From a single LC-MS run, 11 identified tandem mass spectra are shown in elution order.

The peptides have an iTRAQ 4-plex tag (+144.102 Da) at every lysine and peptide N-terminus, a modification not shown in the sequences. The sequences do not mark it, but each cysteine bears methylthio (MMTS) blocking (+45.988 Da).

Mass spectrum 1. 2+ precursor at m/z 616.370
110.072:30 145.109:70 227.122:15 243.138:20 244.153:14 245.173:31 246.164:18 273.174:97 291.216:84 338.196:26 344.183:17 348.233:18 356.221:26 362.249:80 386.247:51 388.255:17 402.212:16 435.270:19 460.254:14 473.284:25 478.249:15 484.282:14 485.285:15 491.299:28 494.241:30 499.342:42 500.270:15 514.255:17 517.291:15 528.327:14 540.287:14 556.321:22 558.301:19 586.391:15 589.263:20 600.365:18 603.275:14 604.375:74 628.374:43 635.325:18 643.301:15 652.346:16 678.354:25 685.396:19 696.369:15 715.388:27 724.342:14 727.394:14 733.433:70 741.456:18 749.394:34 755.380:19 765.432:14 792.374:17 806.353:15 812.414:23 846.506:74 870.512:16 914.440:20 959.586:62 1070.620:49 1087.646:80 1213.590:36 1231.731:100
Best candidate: QILELEAK (99%)
Assignments:
  145.109 intact tag
  245.173 a1
  291.216 y1
  362.249 y2
  386.247 b2
  473.284 y3-H2O
  491.299 y3
  499.342 b3
  604.375 y4
  628.374 b4
  733.433 y5
  741.456 b5
  846.506 y6
  870.512 b6
  959.586 y7

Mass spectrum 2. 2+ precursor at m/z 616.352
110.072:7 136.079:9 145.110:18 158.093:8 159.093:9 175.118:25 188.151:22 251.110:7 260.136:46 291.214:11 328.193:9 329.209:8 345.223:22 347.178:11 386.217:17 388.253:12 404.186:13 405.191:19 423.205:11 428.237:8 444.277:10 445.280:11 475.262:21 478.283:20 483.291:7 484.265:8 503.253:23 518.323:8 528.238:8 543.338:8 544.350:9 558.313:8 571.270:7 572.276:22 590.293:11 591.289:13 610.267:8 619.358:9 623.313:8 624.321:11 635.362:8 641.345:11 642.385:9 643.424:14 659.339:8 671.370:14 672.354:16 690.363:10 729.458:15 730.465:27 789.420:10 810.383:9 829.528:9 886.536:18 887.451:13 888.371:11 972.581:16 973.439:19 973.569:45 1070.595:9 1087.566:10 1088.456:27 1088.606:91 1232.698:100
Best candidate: DSGVSVVVGLR (99%)
Assignments:
  145.110 intact tag
  158.093 y1-NH3
  175.118 y1
  260.136 b1
  328.193 y3-NH3
  345.223 y3
  404.186 b3
  475.262 a4
  478.283 y10-NH3²⁺
  503.253 b4
  572.276 b5-H2O
  590.293 b5
  729.458 y7
  972.581 y10

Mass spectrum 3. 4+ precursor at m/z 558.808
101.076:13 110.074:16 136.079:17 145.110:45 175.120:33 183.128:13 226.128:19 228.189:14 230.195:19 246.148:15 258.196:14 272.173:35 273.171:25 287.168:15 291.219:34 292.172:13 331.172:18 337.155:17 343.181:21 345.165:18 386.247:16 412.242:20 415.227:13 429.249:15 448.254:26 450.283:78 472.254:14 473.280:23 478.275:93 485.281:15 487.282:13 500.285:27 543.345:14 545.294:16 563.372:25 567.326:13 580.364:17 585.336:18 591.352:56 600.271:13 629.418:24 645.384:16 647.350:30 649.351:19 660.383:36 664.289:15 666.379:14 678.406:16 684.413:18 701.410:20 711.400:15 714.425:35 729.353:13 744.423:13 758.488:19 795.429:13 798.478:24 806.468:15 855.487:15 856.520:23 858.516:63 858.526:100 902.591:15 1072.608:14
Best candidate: IGYLSQEPQVDPNKTVR (99%)
Assignments:
  145.110 intact tag
  175.120 y1
  230.195 a1
  258.196 b1
  450.283 a3
  478.275 b3
  487.282 y7²⁺
  563.372 a4
  591.352 b4
  629.418 y4-H2O
  660.383 b5-H2O
  678.406 b5
  684.413 internal-PNKTV
  806.468 b6
  858.526 y6
  1072.608 y8

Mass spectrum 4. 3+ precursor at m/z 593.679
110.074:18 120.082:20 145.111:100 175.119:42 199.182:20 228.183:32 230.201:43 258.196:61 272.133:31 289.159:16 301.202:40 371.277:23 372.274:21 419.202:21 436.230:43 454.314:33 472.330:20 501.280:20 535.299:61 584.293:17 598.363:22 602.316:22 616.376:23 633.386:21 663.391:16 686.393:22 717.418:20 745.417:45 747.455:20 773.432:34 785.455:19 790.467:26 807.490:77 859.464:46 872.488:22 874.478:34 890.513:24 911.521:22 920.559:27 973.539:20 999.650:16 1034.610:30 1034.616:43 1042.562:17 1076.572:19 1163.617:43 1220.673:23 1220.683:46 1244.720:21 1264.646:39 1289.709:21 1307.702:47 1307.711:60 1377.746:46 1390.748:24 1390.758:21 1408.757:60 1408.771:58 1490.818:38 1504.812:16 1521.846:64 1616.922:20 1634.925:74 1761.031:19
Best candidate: LLTSGENIKVFNR (99%)
Assignments:
  120.082 Imm-F
  145.111 intact tag
  175.119 y1
  230.201 a1
  258.196 b1
  272.133 y2-NH3
  289.159 y2
  371.277 b2
  372.274 internal-KV
  419.202 y3-NH3
  436.230 y3
  454.314 b3-H2O
  472.330 b3
  535.299 y4
  598.363 b5-H2O
  616.376 b5
  633.386 internal-KVFN
  745.417 b6
  790.467 y5-NH3
  807.490 y5
  859.464 b7
  1034.616 y7
  1220.683 y9
  1289.709 y10-H2O
  1307.711 y10
  1390.758 y11-H2O
  1408.771 y11
  1504.812 y12-NH3
  1521.846 y12

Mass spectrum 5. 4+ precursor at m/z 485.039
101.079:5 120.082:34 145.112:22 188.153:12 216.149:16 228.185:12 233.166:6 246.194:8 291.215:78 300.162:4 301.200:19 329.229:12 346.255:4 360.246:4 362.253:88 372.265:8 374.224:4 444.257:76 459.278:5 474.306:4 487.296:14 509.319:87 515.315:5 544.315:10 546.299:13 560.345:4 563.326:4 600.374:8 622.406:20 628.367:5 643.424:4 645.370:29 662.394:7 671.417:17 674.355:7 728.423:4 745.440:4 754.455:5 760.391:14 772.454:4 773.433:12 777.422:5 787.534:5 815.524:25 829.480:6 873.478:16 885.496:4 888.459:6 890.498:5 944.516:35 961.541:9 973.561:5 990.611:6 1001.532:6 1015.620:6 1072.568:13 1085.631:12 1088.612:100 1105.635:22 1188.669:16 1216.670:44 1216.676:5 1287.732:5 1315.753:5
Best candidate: ALDVKTGDQVLFAK (99%)
Assignments:
  120.082 Imm-F
  188.153 a1
  216.149 b1
  291.215 y1
  329.229 b2
  362.253 y2
  444.257 b3
  487.296 b7²⁺
  509.319 y3
  546.299 internal-KTGD
  622.406 y4
  815.524 b5
  1088.612 b8
  1216.676 b9
  1315.753 b10

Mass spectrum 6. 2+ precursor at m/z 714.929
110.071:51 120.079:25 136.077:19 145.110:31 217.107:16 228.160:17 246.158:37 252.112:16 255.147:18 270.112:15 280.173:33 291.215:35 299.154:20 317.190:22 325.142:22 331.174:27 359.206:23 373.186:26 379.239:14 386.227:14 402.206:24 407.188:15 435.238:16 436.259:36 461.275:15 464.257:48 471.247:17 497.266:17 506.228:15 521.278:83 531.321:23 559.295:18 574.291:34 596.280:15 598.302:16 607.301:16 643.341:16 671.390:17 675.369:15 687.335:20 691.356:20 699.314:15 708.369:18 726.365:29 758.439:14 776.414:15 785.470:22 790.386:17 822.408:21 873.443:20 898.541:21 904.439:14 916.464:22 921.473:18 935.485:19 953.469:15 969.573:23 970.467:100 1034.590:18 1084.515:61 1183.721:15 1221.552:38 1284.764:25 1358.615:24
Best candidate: TTLALNLAAGLAR (90%)
Assignments:
  145.110 intact tag
  246.158 b1
  531.321 b4
  758.439 b6
  785.470 y8
  898.541 y9
  969.573 y10
  1183.721 b11

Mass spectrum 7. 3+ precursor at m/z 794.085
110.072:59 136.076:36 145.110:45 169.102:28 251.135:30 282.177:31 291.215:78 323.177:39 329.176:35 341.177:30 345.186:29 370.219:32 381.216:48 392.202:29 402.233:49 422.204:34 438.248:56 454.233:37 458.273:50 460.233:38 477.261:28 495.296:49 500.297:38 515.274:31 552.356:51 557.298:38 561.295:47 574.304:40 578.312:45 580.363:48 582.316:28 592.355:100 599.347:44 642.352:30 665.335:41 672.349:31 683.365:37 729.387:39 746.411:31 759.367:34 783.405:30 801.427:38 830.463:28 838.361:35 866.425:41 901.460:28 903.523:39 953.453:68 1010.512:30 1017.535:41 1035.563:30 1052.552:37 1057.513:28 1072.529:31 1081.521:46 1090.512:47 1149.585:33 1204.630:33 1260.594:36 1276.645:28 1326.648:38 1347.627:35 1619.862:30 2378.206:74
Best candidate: GAPPIPAATLSGLHSSLQMMTR (90%)
Assignments:
  110.072 Imm-H
  145.110 intact tag
  370.219 b3
  580.363 b5
  665.335 y12-H2O²⁺
  801.427 b16²⁺
  866.425 y7
  953.453 y8
  1090.512 y9
  1260.594 y11
  1347.627 y12

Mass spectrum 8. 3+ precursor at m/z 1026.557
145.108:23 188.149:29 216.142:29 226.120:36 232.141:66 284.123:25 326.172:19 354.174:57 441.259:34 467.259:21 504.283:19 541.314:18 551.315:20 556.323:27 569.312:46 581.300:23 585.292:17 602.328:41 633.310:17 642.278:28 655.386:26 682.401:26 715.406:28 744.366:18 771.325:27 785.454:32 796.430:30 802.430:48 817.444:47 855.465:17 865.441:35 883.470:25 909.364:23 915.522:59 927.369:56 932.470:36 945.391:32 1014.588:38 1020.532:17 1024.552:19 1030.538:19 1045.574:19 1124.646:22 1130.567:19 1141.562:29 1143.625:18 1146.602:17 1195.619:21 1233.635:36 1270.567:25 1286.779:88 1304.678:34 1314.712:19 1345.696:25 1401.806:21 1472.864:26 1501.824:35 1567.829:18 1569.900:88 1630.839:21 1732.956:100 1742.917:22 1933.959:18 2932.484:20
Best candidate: APQQLNSFLSDYPADKVLSLGVVDGR (99%)
Assignments:
  145.108 intact tag
  188.149 a1
  216.142 b1
  226.120 internal-PQ
  232.141 y2
  284.123 internal-PAD
  354.174 internal-PQQ
  441.259 b3
  467.259 internal-PQQL
  551.315 b4-H2O
  556.323 internal-PADK
  569.312 b4
  581.300 internal-PQQLN
  585.292 y6-NH3
  602.328 y6
  655.386 internal-PADKV
  682.401 b5
  715.406 y7
  785.454 y14²⁺
  796.430 b6
  802.430 y8
  883.470 b7
  915.522 y9
  1014.588 y10
  1020.532 p-H2O³⁺
  1024.552 y18²⁺
  1030.538 b8
  1143.625 b9
  1286.779 y11
  1345.696 b11
  1401.806 y12
  1472.864 y13
  1569.900 y14
  1732.956 y15

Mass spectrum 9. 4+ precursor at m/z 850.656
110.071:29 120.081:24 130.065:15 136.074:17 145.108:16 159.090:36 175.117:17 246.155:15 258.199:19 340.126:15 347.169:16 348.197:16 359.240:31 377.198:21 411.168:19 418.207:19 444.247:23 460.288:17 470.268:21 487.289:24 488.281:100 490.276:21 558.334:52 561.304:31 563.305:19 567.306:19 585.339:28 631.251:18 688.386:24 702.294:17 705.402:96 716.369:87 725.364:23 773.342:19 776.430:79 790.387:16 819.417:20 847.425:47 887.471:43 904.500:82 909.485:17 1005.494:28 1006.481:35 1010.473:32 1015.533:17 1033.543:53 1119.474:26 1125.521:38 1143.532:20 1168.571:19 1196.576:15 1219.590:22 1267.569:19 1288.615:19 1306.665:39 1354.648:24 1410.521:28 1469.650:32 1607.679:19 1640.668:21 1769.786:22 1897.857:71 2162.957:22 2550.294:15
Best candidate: LTEPMMYDAASDHYQPVSWEQAFAQIAR (99%)
Assignments:
  110.071 Imm-H
  120.081 Imm-F
  136.074 Imm-Y
  145.108 intact tag
  159.090 Imm-W
  175.117 y1
  246.155 y2
  340.126 internal-SDH
  347.169 internal-QAF
  359.240 b2
  418.207 internal-QAFA
  444.247 y8-NH3²⁺
  460.288 a3
  470.268 b3-H2O
  488.281 b3
  558.334 y5
  585.339 b4
  688.386 y6-NH3
  705.402 y6
  716.369 b5
  776.430 y7
  819.417 a6
  847.425 b6
  887.471 y8-NH3
  904.500 y8
  1010.473 b7
  1015.533 y9-H2O
  1033.543 y9
  1125.521 b8
  1267.569 b10
  1306.665 y11
  1469.650 b12
  1769.786 b14
  1897.857 b15
  2162.957 b18-H2O

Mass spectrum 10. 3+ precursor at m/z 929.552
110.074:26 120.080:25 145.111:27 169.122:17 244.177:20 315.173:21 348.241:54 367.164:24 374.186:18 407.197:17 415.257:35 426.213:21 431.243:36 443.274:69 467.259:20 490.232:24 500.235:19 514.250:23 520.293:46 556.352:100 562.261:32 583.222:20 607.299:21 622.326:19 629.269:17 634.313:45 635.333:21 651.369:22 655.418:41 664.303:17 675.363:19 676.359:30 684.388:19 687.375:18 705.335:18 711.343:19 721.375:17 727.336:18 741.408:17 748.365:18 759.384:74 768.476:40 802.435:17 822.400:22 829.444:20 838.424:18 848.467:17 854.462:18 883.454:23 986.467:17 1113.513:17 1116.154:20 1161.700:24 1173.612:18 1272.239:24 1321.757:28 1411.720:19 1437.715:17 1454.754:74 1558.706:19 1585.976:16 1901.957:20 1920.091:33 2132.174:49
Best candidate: VAQLVLVPVIRPAITVVDHFAASAR (90%)
Assignments:
  110.074 Imm-H
  120.080 Imm-F
  145.111 intact tag
  244.177 b1
  315.173 y3-H2O
  443.274 b3
  556.352 b4
  622.326 y6
  635.333 y12-NH3²⁺
  655.418 b5
  759.384 y7
  1116.154 y21²⁺
  1173.612 y11
  1272.239 y24²⁺
  1454.754 y14
  1920.091 y18

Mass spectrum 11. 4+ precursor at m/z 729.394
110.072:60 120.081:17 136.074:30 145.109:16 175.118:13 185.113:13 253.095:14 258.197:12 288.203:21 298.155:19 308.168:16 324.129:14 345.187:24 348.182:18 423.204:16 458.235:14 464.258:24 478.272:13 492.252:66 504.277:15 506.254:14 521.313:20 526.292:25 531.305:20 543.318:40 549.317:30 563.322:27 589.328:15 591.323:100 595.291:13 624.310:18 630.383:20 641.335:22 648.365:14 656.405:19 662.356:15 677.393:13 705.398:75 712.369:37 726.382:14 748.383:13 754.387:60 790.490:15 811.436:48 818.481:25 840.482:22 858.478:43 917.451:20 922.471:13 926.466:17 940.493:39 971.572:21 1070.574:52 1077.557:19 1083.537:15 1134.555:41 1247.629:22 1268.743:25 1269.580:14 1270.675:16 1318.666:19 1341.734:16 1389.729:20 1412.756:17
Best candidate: LFGSVGLHDISAALAALGHEVAHSEIR (99%)
Assignments:
  110.072 Imm-H
  120.081 Imm-F
  145.109 intact tag
  175.118 y1
  258.197 b1
  288.203 y2
  308.168 internal-GLH
  324.129 internal-GHE
  348.182 y6-NH3²⁺
  478.272 b8²⁺
  504.277 y4
  531.305 b4-H2O
  549.317 b4
  624.310 y5-NH3
  630.383 b5-H2O
  641.335 y5
  662.356 b12-H2O²⁺
  705.398 b6
  712.369 y6
  790.490 a7
  811.436 y7
  818.481 b7
  922.471 y8-H2O
  940.493 y8
  1070.574 b9
  1077.557 y9
  1134.555 y10
  1247.629 y11
  1270.675 b11
  1318.666 y12
  1341.734 b12
  1389.729 y13
  1412.756 b13

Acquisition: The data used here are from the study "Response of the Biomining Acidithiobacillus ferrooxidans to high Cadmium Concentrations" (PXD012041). Taxon: Acidithiobacillus ferrooxidans ATCC 53993. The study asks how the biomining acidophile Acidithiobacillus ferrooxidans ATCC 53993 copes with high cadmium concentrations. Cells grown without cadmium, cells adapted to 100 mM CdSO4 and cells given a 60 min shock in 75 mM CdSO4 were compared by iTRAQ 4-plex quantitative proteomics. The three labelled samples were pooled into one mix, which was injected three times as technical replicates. Cells washed, sonicated; proteins precipitated, reduced (TCEP), alkylated (MMTS), trypsin-digested, iTRAQ 4-plex labelled (114 control, 115 adapted 100 mM CdSO4, 116 75 mM CdSO4 shock), pooled; nanoLC C18 250 min gradient, TripleTOF 5600 IDA. Sample conditions: strain: ATCC 53993; material: cells; itraq mix: control (114), adapted to 100 mM CdSO4 (115), 60 min shock in 75 mM CdSO4 (116). Proteins were digested with trypsin. MS/MS acquired on TripleTOF 5600.